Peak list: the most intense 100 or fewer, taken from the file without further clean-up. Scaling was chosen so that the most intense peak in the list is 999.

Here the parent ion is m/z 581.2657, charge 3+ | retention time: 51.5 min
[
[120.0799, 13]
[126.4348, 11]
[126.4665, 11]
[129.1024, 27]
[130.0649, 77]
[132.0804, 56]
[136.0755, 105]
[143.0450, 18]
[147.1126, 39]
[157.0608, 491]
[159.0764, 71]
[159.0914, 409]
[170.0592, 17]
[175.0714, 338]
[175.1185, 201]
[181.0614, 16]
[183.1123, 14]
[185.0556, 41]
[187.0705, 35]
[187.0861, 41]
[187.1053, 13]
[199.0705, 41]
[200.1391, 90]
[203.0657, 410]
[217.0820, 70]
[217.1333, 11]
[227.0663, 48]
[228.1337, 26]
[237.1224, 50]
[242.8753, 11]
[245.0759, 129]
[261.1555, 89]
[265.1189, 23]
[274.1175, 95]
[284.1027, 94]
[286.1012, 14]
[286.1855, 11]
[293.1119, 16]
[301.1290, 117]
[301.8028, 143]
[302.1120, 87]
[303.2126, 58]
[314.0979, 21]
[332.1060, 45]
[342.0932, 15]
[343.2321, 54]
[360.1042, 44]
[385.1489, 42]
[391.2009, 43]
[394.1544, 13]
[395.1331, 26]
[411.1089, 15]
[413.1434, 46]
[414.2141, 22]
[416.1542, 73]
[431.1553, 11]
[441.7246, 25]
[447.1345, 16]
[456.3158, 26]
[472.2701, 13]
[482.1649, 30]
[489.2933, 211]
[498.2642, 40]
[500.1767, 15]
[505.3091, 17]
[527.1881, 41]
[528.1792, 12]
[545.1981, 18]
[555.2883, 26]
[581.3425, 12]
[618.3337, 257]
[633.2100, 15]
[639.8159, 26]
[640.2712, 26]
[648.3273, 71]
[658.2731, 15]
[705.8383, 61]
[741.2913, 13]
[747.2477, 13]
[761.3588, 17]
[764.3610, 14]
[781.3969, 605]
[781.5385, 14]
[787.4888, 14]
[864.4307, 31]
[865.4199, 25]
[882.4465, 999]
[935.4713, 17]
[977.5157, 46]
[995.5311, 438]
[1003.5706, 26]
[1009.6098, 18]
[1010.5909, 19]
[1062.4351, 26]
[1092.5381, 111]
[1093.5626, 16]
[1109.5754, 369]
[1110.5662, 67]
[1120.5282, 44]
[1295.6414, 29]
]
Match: SDEDWNLTYEWKR, probability 99%
Modified residues: none
Precursor mass error: +0.5 ppm
Matched intensity: 76%
Backbone bonds with an ion: 11 of 12
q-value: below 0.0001
Source protein: Neutral ceramidase (SMACR_03841, A0A8S9A0L2)
Location: 702-714
Species: Sordaria macrospora
Residues whose order the peaks leave open: S1-D2
Annotation: 882.45 y6, 781.40 y5, 995.53 y7, 203.07 b2, 159.09 Imm-W, 1109.58 y8, 175.07 a2, 618.33 y4, 489.29 y3, 175.12 y1, 245.08 int DE, 301.13 int WN, 1092.54 y8-17, 136.08 Imm-Y, 274.12 int DW-28, 200.14 int NL-28, 302.11 int DW, 416.15 int DWN, 648.33 y9^2, 217.08 int DE-28, 705.84 y10^2, 303.21 y2, 237.12 int TY-28, 227.07 int DE-18, 413.14 int EDW-18, 977.52 y7-18, 332.11 b3, 360.10 int DED, 391.20 y5^2, 185.06 b2-18, 498.26 y7^2, 864.43 y6-18, 1295.64 y9, 228.13 int NL, 555.29 y8^2, 639.82 y9-17^2, 865.42 y6-17, 441.72 y6^2, 265.12 int TY, 414.21 int WNL, 314.10 b3-18, 545.20 int EDWN, 761.36 y11-18^2, 447.13 b4, 293.11 int YE, 342.09 int DED-18, 633.21 b5, 764.36 y5-17, 747.25 b6, 472.27 y3-17, 286.19 y2-17, 431.16 int EDW

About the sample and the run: Species sampled: Sordaria macrospora. Cleavage enzyme: trypsin.